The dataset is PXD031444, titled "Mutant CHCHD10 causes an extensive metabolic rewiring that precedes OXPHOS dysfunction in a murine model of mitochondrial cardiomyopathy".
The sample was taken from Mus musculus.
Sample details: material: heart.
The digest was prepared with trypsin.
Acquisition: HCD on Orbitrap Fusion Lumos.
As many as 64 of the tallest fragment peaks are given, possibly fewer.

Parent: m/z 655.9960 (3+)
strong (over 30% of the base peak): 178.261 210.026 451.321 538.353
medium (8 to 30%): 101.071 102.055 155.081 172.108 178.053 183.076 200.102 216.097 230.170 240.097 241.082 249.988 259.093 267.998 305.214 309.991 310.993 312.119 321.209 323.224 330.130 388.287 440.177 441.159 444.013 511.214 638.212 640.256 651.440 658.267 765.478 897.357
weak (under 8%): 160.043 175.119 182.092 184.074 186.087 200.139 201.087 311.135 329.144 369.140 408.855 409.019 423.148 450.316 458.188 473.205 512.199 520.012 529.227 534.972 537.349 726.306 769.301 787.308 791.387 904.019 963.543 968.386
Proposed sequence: QAEEAEEQANTNLSK[TMTpro] (99%)
Mods: a TMTpro tag on K15; Formula: C74[13C]7H133N21[15N]2O33; Precursor mass error: +2.5 ppm; Matched intensity: 57%; Cleavages seen: 10 of 14; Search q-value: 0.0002; Observed mass: 1964.966 Da; Stretches of unproven order: Q1-A2, Q8-T11
Fragment assignments: {"451.321": "y1", "538.353": "y2", "651.440": "y3", "765.478": "y4", "200.102": "b2", "329.144": "b3", "458.188": "b4", "529.227": "b5", "658.267": "b6", "787.308": "b7", "963.543": "y6-NH3", "182.092": "b2-H2O", "183.076": "b2-NH3", "311.135": "b3-H2O", "312.119": "b3-NH3", "440.177": "b4-H2O", "441.159": "b4-NH3", "511.214": "b5-H2O", "512.199": "b5-NH3", "640.256": "b6-H2O", "769.301": "b7-H2O", "897.357": "b8-H2O", "968.386": "b9-H2O", "101.071": "a1", "172.108": "a2", "186.087": "internal AN", "201.087": "internal AE", "216.097": "internal NT", "241.082": "internal EE-H2O", "259.093": "internal EE", "330.130": "internal AEE", "102.055": "Imm-E", "305.214": "intact tag"}